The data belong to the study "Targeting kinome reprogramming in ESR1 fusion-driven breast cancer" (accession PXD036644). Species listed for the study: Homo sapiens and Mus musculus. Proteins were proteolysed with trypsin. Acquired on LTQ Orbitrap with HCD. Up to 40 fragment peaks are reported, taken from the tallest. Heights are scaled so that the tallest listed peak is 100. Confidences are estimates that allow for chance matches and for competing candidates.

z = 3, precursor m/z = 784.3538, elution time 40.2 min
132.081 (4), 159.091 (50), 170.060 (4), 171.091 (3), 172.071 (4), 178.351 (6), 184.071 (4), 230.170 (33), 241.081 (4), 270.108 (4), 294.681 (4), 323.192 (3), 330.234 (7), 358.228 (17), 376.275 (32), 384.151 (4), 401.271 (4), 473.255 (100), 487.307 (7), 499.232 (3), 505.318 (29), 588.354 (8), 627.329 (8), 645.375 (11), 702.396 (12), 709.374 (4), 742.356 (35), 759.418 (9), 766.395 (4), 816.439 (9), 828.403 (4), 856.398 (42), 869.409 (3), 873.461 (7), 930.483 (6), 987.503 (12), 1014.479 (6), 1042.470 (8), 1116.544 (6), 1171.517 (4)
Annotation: 473.255 [b_2] | 159.091 [W immonium] | 856.398 [b_6] | 742.356 [b_5] | 230.170 [cleaved tag] | 376.275 [y_1] | 505.318 [y_2] | 358.228 [b_1] | 702.396 [y_5-CH4SO] | 987.503 [y_10-CH4SO] | 645.375 [y_4-CH4SO] | 816.439 [y_7-CH4SO] | 759.418 [y_6-CH4SO] | 588.354 [y_3-CH4SO] | 1042.470 [b_7] | 627.329 [b_4] | 330.234 [a_1] | 873.461 [y_8-CH4SO] | 487.307 [y_2-H2O] | 930.483 [y_9-CH4SO] | 1116.544 [y_11-CH4SO] | 1014.479 [a_7] | 766.395 [y_5] | 828.403 [a_6] | 1171.517 [b_8] | 270.108 [DPG internal] | 384.151 [PGDN internal] | 709.374 [y_4] | 172.071 [GGG internal]
Match: (tmt)-QDPGDNWEEGGGGGGGM(ox)EK(tmt), probability 99%
Modified residues: a TMT 6/10/11-plex tag on the N-terminus, oxidation on M17 and a TMT 6/10/11-plex tag on K19
Formula: C91[13C]8H149N25[15N]2O37S
Error: -6.0 ppm
Intensity explained: 92%
Cleavages seen: 11 of 18
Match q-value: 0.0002
Protein: Protein CDV3 homolog (CDV3, Q9UKY7)
Neutral mass: 2350.040 Da
Order taken from the database: P3-G4, E9-G14, G16-M17